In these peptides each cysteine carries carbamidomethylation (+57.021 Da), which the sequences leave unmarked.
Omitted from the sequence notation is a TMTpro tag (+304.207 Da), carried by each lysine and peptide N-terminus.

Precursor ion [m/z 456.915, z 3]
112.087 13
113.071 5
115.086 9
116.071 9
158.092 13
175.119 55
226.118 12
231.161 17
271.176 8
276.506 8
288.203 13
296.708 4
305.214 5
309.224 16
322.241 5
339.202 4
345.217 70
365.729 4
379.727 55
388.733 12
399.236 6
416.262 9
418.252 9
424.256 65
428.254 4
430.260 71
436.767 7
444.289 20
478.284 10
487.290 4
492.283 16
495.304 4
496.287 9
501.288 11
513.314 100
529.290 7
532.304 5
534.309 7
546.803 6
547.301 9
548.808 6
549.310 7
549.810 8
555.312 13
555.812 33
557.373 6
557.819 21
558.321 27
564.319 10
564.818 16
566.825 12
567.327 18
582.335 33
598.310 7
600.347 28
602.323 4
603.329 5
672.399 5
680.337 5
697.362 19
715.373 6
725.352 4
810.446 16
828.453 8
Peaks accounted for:
175.119 y1 +R
288.203 y2 +I
416.262 y3 +Q
513.314 y4 +P
231.161 b1++ +R
345.217 b3++ +LD
158.092 y1-NH3
271.176 y2-NH3
399.236 y3-NH3
495.304 y4-H2O
496.287 y4-NH3
582.335 y5-H3PO4
697.362 y6-H3PO4
810.446 y7-H3PO4
557.373 b2-NH3
672.399 b3-NH3
379.727 b4-H3PO4++
428.254 b5-H3PO4++
492.283 b6-H3PO4++
424.256 precursor-H3PO4+++
226.118 int(PQ)
339.202 int(PQI)
112.087 imm R-NH3
305.214 intact tag
Suggested sequence: RLDS(ph)PQIR - 99%
PTMs: phosphorylation on S4 | Calculated monoisotopic mass: 1367.7247 Da | Cleavages seen: 6 of 7 | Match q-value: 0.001 | Protein match: SLIT-ROBO Rho GTPase-activating protein 2 (SRGAP2, O75044) | Protein positions: 913-920 | Protein's organism: Homo sapiens | Residues the ladder does not order: L2-D3

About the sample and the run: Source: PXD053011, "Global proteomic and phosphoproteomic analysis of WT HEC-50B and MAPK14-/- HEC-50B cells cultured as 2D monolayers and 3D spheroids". Taxon: Homo sapiens. Sample details: strain: HEC-50B; material: cells; time: 12 days culture; extract: phosphopeptides (Fe-NTA enrichment); mixed conditions: wild type and MAPK14 knockout, 2D monolayer and 3D spheroid; fraction: 4. Peptides were produced with trypsin as the protease. Acquired on Orbitrap Exploris 480 with HCD.